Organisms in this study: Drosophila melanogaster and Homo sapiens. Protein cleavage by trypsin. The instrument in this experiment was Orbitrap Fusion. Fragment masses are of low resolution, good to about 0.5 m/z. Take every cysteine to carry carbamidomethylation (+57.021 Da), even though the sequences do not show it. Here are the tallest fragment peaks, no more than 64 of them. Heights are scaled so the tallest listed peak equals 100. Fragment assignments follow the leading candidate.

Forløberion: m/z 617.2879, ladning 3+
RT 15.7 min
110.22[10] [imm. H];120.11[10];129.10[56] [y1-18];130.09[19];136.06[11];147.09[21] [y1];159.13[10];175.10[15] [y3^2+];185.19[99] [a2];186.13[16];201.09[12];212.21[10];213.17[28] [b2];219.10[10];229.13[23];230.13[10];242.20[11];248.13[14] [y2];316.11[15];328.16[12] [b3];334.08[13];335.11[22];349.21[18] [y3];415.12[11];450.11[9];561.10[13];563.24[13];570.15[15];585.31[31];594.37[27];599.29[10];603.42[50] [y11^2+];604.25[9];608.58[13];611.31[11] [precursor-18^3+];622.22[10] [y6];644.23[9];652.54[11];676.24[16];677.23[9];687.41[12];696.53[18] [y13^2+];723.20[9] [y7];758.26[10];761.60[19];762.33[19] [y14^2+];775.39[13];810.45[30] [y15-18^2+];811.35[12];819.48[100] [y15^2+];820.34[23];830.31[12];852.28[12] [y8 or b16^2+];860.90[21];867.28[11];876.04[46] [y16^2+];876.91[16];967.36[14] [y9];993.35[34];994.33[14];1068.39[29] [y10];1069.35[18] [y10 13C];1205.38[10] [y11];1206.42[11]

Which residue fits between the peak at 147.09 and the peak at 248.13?
Taking the difference yields 101.04, in agreement with threonine (T), residue mass 101.05.

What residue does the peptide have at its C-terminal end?
Residue: lysine (K).

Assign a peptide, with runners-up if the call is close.
VLDMSVHTDETSGETTK (very high, 99%)

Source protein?
Kismet, isoform C (kis, B7Z002, Drosophila melanogaster), residues 1945 to 1961.

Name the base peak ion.
The peak at m/z 819.48 is y15^2+: the last 15 residues (DMSVHTDETSGETTK), charge 2+.

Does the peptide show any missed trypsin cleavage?
It has none.

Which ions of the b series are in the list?
b2 and b3.